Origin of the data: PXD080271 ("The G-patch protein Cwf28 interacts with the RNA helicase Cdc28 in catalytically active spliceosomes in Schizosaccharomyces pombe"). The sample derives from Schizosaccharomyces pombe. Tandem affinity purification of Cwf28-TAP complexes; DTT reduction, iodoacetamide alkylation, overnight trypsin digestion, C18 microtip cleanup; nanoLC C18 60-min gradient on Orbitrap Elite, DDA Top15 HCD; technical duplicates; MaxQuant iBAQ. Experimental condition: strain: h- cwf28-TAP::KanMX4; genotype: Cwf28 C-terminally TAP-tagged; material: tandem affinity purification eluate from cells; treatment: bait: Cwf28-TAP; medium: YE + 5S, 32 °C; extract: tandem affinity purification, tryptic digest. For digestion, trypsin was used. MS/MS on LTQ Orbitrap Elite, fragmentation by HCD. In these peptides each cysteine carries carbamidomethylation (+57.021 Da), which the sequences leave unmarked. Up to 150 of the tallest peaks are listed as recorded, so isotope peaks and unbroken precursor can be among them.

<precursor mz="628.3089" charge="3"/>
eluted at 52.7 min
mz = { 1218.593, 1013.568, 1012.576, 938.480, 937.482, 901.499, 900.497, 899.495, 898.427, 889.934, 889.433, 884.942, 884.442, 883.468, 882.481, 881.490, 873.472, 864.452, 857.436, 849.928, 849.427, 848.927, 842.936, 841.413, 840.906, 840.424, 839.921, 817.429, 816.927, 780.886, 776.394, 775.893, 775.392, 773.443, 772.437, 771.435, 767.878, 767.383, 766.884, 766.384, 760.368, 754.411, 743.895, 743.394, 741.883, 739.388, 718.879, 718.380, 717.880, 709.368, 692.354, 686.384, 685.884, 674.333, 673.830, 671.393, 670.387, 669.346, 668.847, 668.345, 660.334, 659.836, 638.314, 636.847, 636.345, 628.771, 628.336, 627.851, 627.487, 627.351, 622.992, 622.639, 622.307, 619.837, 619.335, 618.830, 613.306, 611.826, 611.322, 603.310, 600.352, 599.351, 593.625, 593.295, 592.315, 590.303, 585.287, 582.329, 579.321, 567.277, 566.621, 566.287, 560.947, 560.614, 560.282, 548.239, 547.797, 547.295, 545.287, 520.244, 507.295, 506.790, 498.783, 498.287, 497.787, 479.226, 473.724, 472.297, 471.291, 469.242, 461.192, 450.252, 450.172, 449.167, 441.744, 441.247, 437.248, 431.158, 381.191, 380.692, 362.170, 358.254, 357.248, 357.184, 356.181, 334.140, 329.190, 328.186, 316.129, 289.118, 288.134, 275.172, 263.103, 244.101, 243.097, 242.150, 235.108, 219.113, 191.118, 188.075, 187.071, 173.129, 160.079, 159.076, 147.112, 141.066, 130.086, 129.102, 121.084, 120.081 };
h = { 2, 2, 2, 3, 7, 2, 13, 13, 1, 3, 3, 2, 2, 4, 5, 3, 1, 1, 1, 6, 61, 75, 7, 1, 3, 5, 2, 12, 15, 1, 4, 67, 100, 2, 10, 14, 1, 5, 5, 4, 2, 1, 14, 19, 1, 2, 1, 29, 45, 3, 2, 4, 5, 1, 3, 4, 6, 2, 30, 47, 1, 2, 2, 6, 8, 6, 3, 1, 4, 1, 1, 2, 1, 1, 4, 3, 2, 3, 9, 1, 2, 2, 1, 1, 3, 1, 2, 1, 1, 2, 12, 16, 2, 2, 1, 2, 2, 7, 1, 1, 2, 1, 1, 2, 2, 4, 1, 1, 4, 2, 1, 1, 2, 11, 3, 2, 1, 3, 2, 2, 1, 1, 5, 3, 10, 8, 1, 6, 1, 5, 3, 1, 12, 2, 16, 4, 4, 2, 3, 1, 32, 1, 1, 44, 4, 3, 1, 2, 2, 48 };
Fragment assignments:
147.112 → y1 +K
275.172 → y3 +GA
479.226 → y5 +GM(ox)
592.315 → y6 +L
739.388 → y7 +F
840.424 → y8 +T
937.482 → y9 +P
469.242 → y9++
547.295 → y10++ +R
611.322 → y11++ +Q
668.345 → y12++ +N
717.880 → y13++ +V
775.392 → y14++ +D
848.927 → y15++ +F
566.287 → y15+++
884.442 → y16++ +A
187.071 → b2 +DA
334.140 → b3 +F
449.167 → b4 +D
548.239 → b5 +V
473.724 → b8++ +NQR
129.102 → y1-H2O
130.086 → y1-NH3
437.248 → y9-CH4SO++
579.321 → y11-CH4SO++
636.345 → y12-CH4SO++
659.836 → y12-NH3++
685.884 → y13-CH4SO++
709.368 → y13-NH3++
743.394 → y14-CH4SO++
766.384 → y14-H2O++
766.884 → y14-NH3++
816.927 → y15-CH4SO++
839.921 → y15-H2O++
316.129 → b3-H2O
431.158 → b4-H2O
159.076 → a2
622.307 → p-H2O+++
622.639 → p-NH3+++
191.118 → int(AF-CO)
219.113 → int(AF)
235.108 → int(FD-CO)
263.103 → int(FD)
362.170 → int(FDV)
120.081 → immonium F
121.084 → immonium F iso1
160.079 → a2 iso1
188.075 → b2 iso1
450.172 → b4 iso1
547.797 → y10++ iso1
566.621 → y15+++ iso1
611.826 → y11++ iso1
636.847 → y12-CH4SO++ iso1
660.334 → y12-NH3++ iso1
668.847 → y12++ iso1
669.346 → y12++ iso2
686.384 → y13-CH4SO++ iso1
718.380 → y13++ iso1
718.879 → y13++ iso2
743.895 → y14-CH4SO++ iso1
767.383 → y14-NH3++ iso1
767.878 → y14-NH3++ iso2
775.893 → y14++ iso1
776.394 → y14++ iso2
817.429 → y15-CH4SO++ iso1
849.427 → y15++ iso1
849.928 → y15++ iso2
884.942 → y16++ iso1
938.480 → y9 iso1
Top candidate: DAFDVNQRPTFLGM(ox)GAK
Est. probability: 0.99
PTMs: oxidation on M14
Elemental formula: C82H127N23O26S
Calculated monoisotopic mass: 1881.9043 Da
Error: +0.3 ppm
Explained intensity: 77%
Bonds covered: 14 of 16
Protein match: Pre-mRNA-splicing factor cwf28 (cwf28, O43031)
Protein's organism: Schizosaccharomyces pombe
Measured neutral mass: 1881.905 Da
Order taken from the database: G13-M14, G15-A16